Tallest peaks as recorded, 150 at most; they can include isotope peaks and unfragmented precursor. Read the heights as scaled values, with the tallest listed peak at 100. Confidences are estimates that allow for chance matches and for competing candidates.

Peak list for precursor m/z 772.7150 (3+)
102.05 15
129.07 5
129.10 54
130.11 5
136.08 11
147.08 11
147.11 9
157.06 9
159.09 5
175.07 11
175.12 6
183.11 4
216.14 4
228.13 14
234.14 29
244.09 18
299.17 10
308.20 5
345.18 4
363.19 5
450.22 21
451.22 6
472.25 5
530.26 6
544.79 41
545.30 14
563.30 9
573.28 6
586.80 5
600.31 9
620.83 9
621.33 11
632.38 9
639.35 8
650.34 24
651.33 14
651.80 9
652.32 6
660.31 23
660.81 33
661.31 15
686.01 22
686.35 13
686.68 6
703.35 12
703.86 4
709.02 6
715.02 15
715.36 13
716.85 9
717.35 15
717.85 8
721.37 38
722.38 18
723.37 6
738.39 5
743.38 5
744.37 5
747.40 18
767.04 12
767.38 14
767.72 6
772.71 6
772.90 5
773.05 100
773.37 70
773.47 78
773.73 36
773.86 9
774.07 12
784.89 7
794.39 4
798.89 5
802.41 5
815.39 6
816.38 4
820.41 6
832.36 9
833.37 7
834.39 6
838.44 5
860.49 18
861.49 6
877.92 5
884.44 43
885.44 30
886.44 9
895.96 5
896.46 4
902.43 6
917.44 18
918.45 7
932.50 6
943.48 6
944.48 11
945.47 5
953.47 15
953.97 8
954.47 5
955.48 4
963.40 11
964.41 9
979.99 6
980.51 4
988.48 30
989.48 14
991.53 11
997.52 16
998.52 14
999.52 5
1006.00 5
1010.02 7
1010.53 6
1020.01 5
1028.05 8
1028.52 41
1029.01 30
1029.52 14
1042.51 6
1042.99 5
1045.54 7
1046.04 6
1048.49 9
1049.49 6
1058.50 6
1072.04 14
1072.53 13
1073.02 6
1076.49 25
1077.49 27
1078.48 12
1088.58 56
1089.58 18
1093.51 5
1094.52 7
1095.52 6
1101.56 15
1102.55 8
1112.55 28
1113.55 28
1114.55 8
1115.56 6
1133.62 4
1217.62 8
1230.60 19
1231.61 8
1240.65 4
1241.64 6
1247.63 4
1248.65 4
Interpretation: SSSPAMRDMLKDLYASISESK (prob. 0.99)
Modifications: none | Molecular formula: C97H162N26O35S2 | Monoisotopic mass: 2315.1137 Da | Matched intensity: 38% | Bonds covered: 14 of 20 | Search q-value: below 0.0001 | Source protein: Uncharacterized protein (Amuc_0126, B2ULS6) | Neutral mass: 2315.123 Da
Assigned peaks:
m/z 147.11: y1
m/z 234.14: y2
m/z 363.19: y3
m/z 450.22: y4
m/z 563.30: y5
m/z 650.34: y6
m/z 721.37: y7
m/z 884.44: y8
m/z 997.52: y9
m/z 1112.55: y10
m/z 1240.65: y11
m/z 620.83: y11²⁺
m/z 175.07: b2
m/z 832.36: b8
m/z 963.40: b9
m/z 1076.49: b10
m/z 660.31: b12²⁺
m/z 716.85: b13²⁺
m/z 129.10: y1-H2O
m/z 216.14: y2-H2O
m/z 345.18: y3-H2O
m/z 157.06: b2-H2O
m/z 244.09: b3-H2O
m/z 147.08: a2
m/z 1048.49: a10
m/z 767.04: precursor-NH3³⁺
m/z 772.71: precursor³⁺
m/z 102.05: immonium E
m/z 136.08: immonium Y
m/z 130.11: y1-H2O isotope
m/z 451.22: y4 isotope
m/z 621.33: y11²⁺ isotope
m/z 660.81: b12²⁺ isotope
m/z 661.31: b12²⁺ 2nd isotope
m/z 717.35: b13²⁺ isotope
m/z 717.85: b13²⁺ 2nd isotope
m/z 722.38: y7 isotope
m/z 723.37: y7 2nd isotope
m/z 767.38: precursor-NH3³⁺ isotope
m/z 767.72: precursor-NH3³⁺ 2nd isotope
m/z 833.37: b8 isotope
m/z 885.44: y8 isotope
m/z 886.44: y8 2nd isotope
m/z 998.52: y9 isotope
m/z 999.52: y9 2nd isotope
m/z 1049.49: a10 isotope
m/z 1077.49: b10 isotope
m/z 1113.55: y10 isotope
m/z 1114.55: y10 2nd isotope
m/z 1115.56: y10 3rd isotope
m/z 1241.64: y11 isotope

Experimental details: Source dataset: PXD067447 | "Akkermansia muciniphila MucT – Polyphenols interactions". The sample derives from Akkermansia muciniphila ATCC BAA-835. Cell pellets lysed by sonication in Tris buffer, proteins reduced, alkylated and trypsin digested; peptides analysed by nanoLC-MS/MS on an nLC1000 with an Orbitrap Exploris 480. Recorded for this sample: strain: MucT (ATCC BAA-835); material: cells; medium: basal medium; treatment: vehicle control; time: 21 h. Protein digestion was performed with trypsin. MS2 spectra: HCD, acquired on Orbitrap Exploris 480.